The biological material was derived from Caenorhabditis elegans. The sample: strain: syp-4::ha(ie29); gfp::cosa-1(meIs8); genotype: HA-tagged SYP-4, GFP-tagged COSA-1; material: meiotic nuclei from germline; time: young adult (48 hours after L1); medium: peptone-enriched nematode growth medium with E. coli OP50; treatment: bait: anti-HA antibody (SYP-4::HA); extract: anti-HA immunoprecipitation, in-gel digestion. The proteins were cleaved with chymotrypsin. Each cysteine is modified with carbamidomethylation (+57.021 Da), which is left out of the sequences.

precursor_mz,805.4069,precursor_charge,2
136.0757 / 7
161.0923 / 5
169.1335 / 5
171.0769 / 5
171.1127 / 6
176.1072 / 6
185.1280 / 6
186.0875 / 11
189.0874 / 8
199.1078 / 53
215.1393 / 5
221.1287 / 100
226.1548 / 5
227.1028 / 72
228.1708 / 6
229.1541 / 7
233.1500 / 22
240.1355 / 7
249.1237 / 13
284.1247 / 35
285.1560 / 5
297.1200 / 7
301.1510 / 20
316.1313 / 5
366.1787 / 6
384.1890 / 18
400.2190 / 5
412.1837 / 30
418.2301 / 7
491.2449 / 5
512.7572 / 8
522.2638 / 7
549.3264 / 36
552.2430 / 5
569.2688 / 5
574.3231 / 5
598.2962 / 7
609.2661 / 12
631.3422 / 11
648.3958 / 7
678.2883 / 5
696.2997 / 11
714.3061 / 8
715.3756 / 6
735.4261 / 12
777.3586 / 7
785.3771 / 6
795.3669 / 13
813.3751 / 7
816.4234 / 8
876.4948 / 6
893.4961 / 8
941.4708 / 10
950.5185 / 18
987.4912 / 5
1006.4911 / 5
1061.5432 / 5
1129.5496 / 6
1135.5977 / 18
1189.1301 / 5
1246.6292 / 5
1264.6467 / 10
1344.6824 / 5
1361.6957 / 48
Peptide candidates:
1. TFPEGQGSASVKTSTL (prob. 99%)
Intensity explained: 46%; From protein: Major sperm protein (CELE_F21H7.5, O45386); Neutral mass: 1608.799 Da; Order not fixed by the main ion series: T1-F2, G5-Q6, S8-A9, K12-S14, T15-L16
Annotated peaks: y2-H2O 215.1393; a2 221.1287; y2 233.1500; b2 249.1237; int(PEG) 284.1247; int(PEGQ) 412.1837; int(KTST) 418.2301; y5 549.3264; y6 648.3958; y7 735.4261; y9 893.4961; y10 950.5185; y11-NH3 1061.5432; y12 1135.5977; y13-H2O 1246.6292; y13 1264.6467; y14 1361.6957